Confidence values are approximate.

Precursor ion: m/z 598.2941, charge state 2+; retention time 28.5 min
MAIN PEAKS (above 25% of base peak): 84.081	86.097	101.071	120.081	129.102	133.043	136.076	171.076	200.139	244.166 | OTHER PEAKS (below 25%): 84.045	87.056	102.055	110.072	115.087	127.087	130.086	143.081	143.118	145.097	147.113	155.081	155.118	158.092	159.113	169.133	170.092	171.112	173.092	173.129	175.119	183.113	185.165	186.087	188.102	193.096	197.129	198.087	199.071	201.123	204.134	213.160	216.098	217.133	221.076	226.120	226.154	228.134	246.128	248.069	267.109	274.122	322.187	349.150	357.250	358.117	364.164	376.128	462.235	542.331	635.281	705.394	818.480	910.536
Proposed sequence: (cam)-GIYAVGDVC(cam)GK
Certainty: more likely than not, 70%
Close rivals: none of these, less likely, 30%
Measured neutral mass: 1194.574 Da
Ions assigned: 84.08 K-NH3 immonium; 86.10 L/I immonium; 87.06 a1; 129.10 y1-H2O; 130.09 y1-NH3; 133.04 C(cam) immonium; 136.08 Y immonium; 147.11 y1; 200.14 a2; 204.13 y2; 228.13 b2; 364.16 y3; 462.24 b4; 635.28 y6

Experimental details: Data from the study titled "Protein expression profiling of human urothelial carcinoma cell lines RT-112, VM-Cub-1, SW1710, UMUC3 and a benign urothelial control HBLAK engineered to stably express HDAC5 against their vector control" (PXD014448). The sample material stems from Homo sapiens. Recorded for this sample: strain: SW1710; material: cultured cells; genotype: empty vector control; health: urothelial carcinoma; medium: DMEM GlutaMAX with 10% fetal calf serum. Digestion was done with trypsin. These are HCD spectra acquired on Q Exactive.